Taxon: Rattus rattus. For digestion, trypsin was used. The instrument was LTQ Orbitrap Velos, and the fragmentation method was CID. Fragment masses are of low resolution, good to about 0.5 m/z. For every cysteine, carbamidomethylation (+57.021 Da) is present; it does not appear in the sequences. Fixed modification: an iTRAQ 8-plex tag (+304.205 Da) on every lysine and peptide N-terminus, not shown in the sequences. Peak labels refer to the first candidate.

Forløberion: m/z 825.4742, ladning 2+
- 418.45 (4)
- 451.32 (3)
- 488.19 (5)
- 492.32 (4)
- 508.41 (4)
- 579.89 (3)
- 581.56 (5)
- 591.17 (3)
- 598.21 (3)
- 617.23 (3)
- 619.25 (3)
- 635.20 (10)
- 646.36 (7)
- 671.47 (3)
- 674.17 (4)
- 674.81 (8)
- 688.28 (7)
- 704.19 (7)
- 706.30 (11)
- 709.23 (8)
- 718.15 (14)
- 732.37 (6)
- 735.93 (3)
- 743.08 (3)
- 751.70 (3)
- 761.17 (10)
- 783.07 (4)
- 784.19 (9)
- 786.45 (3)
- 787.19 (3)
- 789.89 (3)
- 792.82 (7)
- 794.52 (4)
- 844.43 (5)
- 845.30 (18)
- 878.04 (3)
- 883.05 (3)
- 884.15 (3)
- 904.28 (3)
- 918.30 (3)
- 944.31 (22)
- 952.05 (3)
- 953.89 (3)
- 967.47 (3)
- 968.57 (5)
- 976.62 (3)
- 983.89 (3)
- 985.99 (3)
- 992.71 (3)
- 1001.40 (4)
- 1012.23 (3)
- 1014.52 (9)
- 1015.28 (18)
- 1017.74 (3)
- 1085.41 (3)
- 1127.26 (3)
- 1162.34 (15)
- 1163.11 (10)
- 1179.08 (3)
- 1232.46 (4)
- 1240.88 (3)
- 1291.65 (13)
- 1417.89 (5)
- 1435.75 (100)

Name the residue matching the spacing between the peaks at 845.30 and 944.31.
The two peaks differ by 99.01; this matches valine (V), residue mass 99.07.

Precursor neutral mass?
Evaluating 2 × (m/z − 1.00728) gives 1648.934 Da.

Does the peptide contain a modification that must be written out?
No modification to report.

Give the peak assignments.
488.19 = y_5, 635.20 = y_6 +F, 706.30 = y_7 +A, 918.30 = y_9 +IV, 1232.46 = y_13, 619.25 = b_4, 732.37 = b_5 +L, 845.30 = b_6 +I, 944.31 = b_7 +V, 1015.28 = b_8 +A, 1162.34 = b_9 +F, 1291.65 = b_10 +E, 1435.75 = b_12 +GS, 617.23 = y_6-H2O, 688.28 = y_7-H2O

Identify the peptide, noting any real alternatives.
LGGSLIVAFEGSPV
Confidence: 0.99

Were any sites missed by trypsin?
No.